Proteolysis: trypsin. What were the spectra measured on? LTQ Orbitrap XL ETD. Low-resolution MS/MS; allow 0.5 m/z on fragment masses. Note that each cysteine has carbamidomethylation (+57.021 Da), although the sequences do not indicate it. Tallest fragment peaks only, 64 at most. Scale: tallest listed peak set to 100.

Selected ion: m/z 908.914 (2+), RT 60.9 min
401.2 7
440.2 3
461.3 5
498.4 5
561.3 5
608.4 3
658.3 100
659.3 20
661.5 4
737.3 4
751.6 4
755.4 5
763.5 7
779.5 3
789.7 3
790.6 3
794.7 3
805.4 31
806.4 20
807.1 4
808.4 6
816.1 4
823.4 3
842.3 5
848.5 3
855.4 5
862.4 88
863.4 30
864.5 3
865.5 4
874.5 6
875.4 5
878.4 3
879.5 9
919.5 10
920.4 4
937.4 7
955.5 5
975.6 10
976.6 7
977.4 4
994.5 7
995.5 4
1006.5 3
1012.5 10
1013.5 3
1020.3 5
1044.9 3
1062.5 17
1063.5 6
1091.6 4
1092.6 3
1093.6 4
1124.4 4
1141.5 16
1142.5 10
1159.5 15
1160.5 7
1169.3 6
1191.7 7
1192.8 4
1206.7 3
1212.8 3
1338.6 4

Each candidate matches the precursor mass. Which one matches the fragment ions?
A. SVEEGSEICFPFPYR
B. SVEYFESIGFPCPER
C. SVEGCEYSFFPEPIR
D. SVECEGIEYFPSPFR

(B)
Ion matches (b and y): 4 for A, 17 for B, 4 for C and 4 for D.

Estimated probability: 99%
Identified fragments:
| m/z | ion |
|---|---|
| 401.2 | y3 |
| 461.3 | b4-H2O |
| 561.3 | y4 |
| 608.4 | b5-H2O |
| 658.3 | y5 |
| 659.3 | y5 iso1 |
| 737.3 | b6-H2O |
| 755.4 | b6 |
| 805.4 | y6 |
| 806.4 | y6 iso1 |
| 842.3 | b7 |
| 862.4 | y7 |
| 863.4 | y7 iso1 |
| 865.5 | y14++ |
| 937.4 | b8-H2O |
| 955.5 | b8 |
| 975.6 | y8 |
| 976.6 | y8 iso1 |
| 994.5 | b9-H2O |
| 995.5 | b9-H2O iso1 |
| 1012.5 | b9 |
| 1013.5 | b9 iso1 |
| 1062.5 | y9 |
| 1063.5 | y9 iso1 |
| 1141.5 | b10-H2O |
| 1142.5 | b10-H2O iso1 |
| 1159.5 | b10 |
| 1160.5 | b10 iso1 |
| 1191.7 | y10 |
| 1192.8 | y10 iso1 |
| 1338.6 | y11 |